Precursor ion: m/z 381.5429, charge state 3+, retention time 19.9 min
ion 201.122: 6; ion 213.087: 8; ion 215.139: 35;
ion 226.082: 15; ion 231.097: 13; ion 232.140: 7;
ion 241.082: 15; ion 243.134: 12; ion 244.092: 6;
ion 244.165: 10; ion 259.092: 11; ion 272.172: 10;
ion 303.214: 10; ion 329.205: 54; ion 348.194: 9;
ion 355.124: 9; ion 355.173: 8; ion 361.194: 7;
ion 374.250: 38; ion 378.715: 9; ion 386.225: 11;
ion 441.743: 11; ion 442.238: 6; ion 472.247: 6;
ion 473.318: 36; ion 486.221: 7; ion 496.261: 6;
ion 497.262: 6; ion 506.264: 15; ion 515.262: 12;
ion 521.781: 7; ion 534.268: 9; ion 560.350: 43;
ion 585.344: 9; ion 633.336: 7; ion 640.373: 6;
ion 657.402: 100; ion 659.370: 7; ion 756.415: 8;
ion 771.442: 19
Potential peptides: unidentified
Neutral mass: 1141.607 Da

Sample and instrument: Two anaerobic bioreactor enrichments seeded with wastewater sludge were fed ethane or butane with nitrate to study nitrate-dependent oxidation of short-chain gaseous alkanes by "Ca. Alkanivorans nitratireducens". Metaproteomics was done on biomass taken in Phase 1 (nitrate reduction to nitrite and dinitrogen) and Phase 2 (nitrite reduction to ammonium and dinitrogen) of batch tests for each reactor. Conditions of this sample: organism: enrichment culture dominated by Candidatus Alkanivorans nitratireducens; material: enrichment culture cells; treatment: butane and nitrate; time: Phase 2 (nitrite reduction after nitrate depletion); setting: anaerobic bioreactor. Proteins were cut into peptides with trypsin. For these measurements the instrument was Q Exactive and fragmentation was done by HCD.